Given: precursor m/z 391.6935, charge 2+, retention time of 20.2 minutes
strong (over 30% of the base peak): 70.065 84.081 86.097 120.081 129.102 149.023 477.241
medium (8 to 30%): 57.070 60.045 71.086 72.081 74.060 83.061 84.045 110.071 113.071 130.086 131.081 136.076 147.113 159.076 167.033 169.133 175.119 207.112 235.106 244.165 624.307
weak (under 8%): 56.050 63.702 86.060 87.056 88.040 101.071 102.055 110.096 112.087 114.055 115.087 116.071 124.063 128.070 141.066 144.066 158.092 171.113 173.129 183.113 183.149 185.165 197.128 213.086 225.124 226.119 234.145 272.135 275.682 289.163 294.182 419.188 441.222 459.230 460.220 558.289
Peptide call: ASFSTNR
Match probability: 95%
Modified residues: none | Theoretical neutral mass: 781.3719 Da | From protein: GTPase-activating protein BEM2/IPL2 (BEM2, P39960) | Species: Saccharomyces cerevisiae | Neutral mass: 781.372 Da | Order taken from the database: A1-S2, S4-T5
Labelled peaks: 175.12 is y1, 289.16 is y2, 477.24 is y4, 624.31 is y5, 159.08 is b2, 158.09 is y1-NH3, 272.14 is y2-NH3, 459.23 is y4-H2O, 460.22 is y4-NH3, 141.07 is b2-H2O, 131.08 is a2, 60.05 is imm. S, 74.06 is imm. T, 87.06 is imm. N, 112.09 is imm. R-NH3, 120.08 is imm. F

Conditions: Source species: Saccharomyces cerevisiae. Peptides analysed by nano-LC-MS/MS with HCD on an Orbitrap (Q Exactive). Conditions of this sample: material: purified Dot1p protein (gel band). Proteolytic enzyme: trypsin. The data come from Q Exactive HF.